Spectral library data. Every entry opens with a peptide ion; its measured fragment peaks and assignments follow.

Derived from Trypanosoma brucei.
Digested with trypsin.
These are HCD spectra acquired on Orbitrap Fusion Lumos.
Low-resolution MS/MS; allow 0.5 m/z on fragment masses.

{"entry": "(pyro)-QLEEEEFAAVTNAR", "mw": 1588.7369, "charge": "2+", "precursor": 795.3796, "mz": [136.15, 159.12, 171.09, 175.11, 197.13, 225.15, 228.13, 230.11, 241.08, 246.14, 259.14, 354.15, 360.24, 370.19, 388.15, 410.28, 461.30, 462.32, 481.28, 483.27, 560.37, 561.34, 612.29, 631.41, 632.34, 649.35, 659.41, 667.34, 685.40, 695.34, 702.44, 703.34, 723.31, 741.31, 777.36, 849.54, 850.53, 978.61, 1107.65, 1198.70], "intensity": [38, 86, 26, 34, 22, 28, 34, 56, 42, 23, 75, 41, 22, 33, 34, 26, 64, 25, 22, 37, 100, 23, 39, 79, 21, 25, 43, 24, 30, 25, 77, 33, 22, 39, 40, 71, 27, 52, 27, 27], "assignment": ["", "", "", "y1", "a2", "b2", "y2-H2O", "", "", "y2", "", "b3", "y3", "", "", "", "y4", "y4 isotope", "", "b4", "y5", "y5 isotope", "b5", "y6", "y6 isotope", "", "", "", "", "", "y7", "y7 isotope", "b6-H2O", "b6", "", "y8", "y8 isotope", "y9", "y10", ""]}
P(correct): 0.99